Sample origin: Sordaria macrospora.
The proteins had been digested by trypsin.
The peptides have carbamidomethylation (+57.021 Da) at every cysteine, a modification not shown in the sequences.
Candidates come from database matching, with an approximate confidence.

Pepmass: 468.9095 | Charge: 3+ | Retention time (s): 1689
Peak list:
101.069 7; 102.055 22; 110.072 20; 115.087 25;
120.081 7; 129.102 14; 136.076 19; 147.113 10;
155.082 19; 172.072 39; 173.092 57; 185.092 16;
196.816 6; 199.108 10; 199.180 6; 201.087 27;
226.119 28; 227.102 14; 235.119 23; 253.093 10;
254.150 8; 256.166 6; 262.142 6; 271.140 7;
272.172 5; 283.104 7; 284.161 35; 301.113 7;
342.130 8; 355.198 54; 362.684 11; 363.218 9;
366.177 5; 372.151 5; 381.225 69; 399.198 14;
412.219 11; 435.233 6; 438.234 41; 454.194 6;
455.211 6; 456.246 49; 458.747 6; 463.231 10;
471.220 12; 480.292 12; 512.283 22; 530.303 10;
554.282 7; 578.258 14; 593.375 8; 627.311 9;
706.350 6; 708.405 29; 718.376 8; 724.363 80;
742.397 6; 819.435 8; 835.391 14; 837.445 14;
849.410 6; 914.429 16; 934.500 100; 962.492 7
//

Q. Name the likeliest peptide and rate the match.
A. AEGNVPEN(deam)LVPHK, very strong, 99%

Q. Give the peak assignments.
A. 934.500 y8; 381.225 y3; 173.092 a2; 708.405 y6; 201.087 b2; 102.055 imm. E; 110.072 imm. H; 129.102 y1-H2O; 837.445 y7; 471.220 b5; 480.292 y4; 147.113 y1; 463.231 precursor-NH3^3+; 593.375 y5; 342.130 internal PEN(deam); 819.435 y7-H2O; 554.282 internal PEN(deam)LV; 271.140 internal GNV; 301.113 internal EGN; 283.104 internal EGN-H2O; 458.747 y8-H2O^2+; 455.211 internal PEN(deam)L; 454.194 b5-NH3; 372.151 b4

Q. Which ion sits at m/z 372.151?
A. m/z: 372.151 | Ion: b4 | Description: the first 4 residues (AEGN), charge 1+

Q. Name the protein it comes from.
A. Glucose-6-phosphate isomerase (SMACR_00816, A0A8S9A3C7), residues 459 to 471.